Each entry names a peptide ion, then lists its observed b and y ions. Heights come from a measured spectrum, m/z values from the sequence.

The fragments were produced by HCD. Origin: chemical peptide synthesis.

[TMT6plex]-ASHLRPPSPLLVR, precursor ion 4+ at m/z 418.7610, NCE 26
175.119 8 y1+
194.139 1 y3++
263.153 6 b3++
274.187 13 y2+
297.850 6 b6+++
299.208 24 y5++
301.207 1 b1+
330.201 2 b7+++
359.212 30 b8+++
387.271 51 y3+
391.563 7 b9+++
397.745 4 b5++
428.935 2 y11+++
429.257 4 b10+++
446.272 4 b6++
500.355 24 y4+
517.827 6 y9++
525.298 5 b3+
538.314 100 b8++
574.369 17 y10++
597.408 22 y5+
643.383 13 b10++
684.440 2 y6+
699.925 2 b11++
878.546 2 y8+

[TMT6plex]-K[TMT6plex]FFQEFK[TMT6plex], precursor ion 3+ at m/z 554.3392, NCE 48
294.218 76 b1++
367.752 50 b2++
376.276 100 y1+
441.286 38 b3++
505.315 40 b4++
523.344 71 y2+
569.837 18 b5++
587.428 40 b1+
652.387 36 y3+
734.497 11 b2+
780.445 19 y4+
881.565 10 b3+
927.514 10 y5+
1009.624 7 b4+
1074.582 10 y6+

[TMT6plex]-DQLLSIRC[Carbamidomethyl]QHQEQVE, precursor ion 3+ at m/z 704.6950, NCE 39
148.060 40 y1+
247.129 11 y2+
345.197 89 b1+
473.256 64 b2+
528.324 27 b7++
586.340 59 b3+
608.339 21 b8++
672.369 100 b9++
699.424 27 b4+
740.898 79 b10++
786.456 21 b5+
804.928 15 b11++
869.449 16 b12++
899.540 5 b6+
1343.730 4 b9+

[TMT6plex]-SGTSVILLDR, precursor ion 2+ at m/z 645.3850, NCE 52
175.119 100 y1+
290.146 8 y2+
317.202 13 b1+
374.224 10 b2+
403.230 4 y3+
475.271 25 b3+
516.314 5 y4+
562.303 66 b4+
629.398 2 y5+
661.372 26 b5+
774.456 5 b6+

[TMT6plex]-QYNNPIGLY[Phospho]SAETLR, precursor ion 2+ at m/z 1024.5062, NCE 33
175.119 46 y1+
288.203 11 y2+
358.229 67 b1+
389.251 28 y3+
518.293 6 y4+
521.292 30 b2+
635.335 38 b3+
676.362 5 y6+
749.378 100 b4+
846.431 12 b5+
919.392 12 y7+
959.515 53 b6+
1032.476 8 y8+
1089.498 55 y9+
1129.620 17 b8+
1202.582 7 y10+
1299.634 55 y11+
1372.650 6 b9+
1413.677 9 y12+
1527.720 14 y13+
1690.784 13 y14+

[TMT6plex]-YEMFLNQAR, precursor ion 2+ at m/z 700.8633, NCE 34
175.119 91 y1+
246.156 15 y2+
374.215 9 y3+
393.234 48 b1+
488.258 15 y4+
522.276 66 b2+
601.342 17 y5+
653.317 62 b3+
748.410 23 y6+
800.385 100 b4+
879.451 48 y7+
913.469 51 b5+
1027.512 30 b6+
1155.571 15 b7+

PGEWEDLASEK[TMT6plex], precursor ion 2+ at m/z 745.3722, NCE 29
155.081 18 b2+
284.124 63 b3+
376.276 35 y1+
470.203 24 b4+
505.318 25 y2+
592.350 91 y3+
599.246 32 b5+
603.814 2 y8++
663.387 100 y4+
714.273 29 b6+
776.472 46 y5+
827.357 8 b7+
891.498 53 y6+
898.394 8 b8+
985.426 2 b9+
1020.541 29 y7+
1206.620 12 y8+
1335.663 3 y9+
1392.684 2 y10+

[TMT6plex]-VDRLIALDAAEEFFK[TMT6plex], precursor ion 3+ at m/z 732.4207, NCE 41
262.176 1 y2++
300.687 12 b3++
329.239 3 b1+
357.229 3 b4++
376.276 40 y1+
413.771 6 b5++
444.266 8 b2+
449.290 11 b6++
505.832 7 b7++
523.344 40 y2+
563.345 100 b8++
598.864 24 b9++
600.367 3 b3+
634.382 18 b10++
670.413 24 y3+
698.904 20 b11++
713.451 1 b4+
763.425 13 b12++
799.455 13 y4+
826.535 2 b5+
876.498 2 y13++
897.572 3 b6+
910.493 2 b14++
928.498 7 y5+
999.535 5 y6+
1010.656 1 b7+
1070.572 7 y7+
1125.683 10 b8+
1185.599 1 y8+
1196.720 2 b9+
1267.757 1 b10+
1396.800 1 b11+
1525.842 1 b12+

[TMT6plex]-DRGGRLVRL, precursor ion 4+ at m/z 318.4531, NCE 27
132.102 6 y1+
194.139 2 y3++
250.681 4 y4++
251.153 30 b2++
257.819 47 b5+++
279.664 11 b3++
288.203 42 y2+
295.514 7 b6+++
308.174 14 b4++
309.538 100 y8+++
328.536 16 b7+++
328.732 3 y5++
345.197 78 b1+
357.243 18 y6++
380.570 31 b8+++
385.753 76 y7++
387.271 72 y3+
492.301 10 b7++
500.355 30 y4+

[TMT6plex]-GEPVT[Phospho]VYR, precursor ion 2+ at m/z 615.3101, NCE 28
175.119 79 y1+
287.192 12 b1+
338.182 43 y2+
416.234 100 b2+
437.251 93 y3+
612.355 20 b4+
814.386 18 y6+
1055.501 9 b7+

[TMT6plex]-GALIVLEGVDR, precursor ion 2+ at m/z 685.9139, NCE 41
175.119 99 y1+
287.192 21 b1+
290.146 6 y2+
358.229 46 b2+
389.214 2 y3+
446.236 64 y4+
471.313 86 b3+
575.278 6 y5+
584.397 100 b4+
683.465 84 b5+
688.362 11 y6+
787.431 20 y7+
796.549 23 b6+
900.515 15 y8+
925.592 15 b7+
982.613 14 b8+
1013.599 13 y9+
1081.682 1 b9+
1084.636 7 y10+
1196.709 12 b10+

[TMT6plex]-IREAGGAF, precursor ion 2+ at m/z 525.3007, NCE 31
166.086 100 y1+
237.123 33 y2+
343.254 8 b1+
350.221 10 b4++
378.732 10 b5++
407.243 24 b6++
442.761 67 b7++
499.355 6 b2+
707.347 18 y7+
756.457 10 b5+
813.478 20 b6+
884.515 43 b7+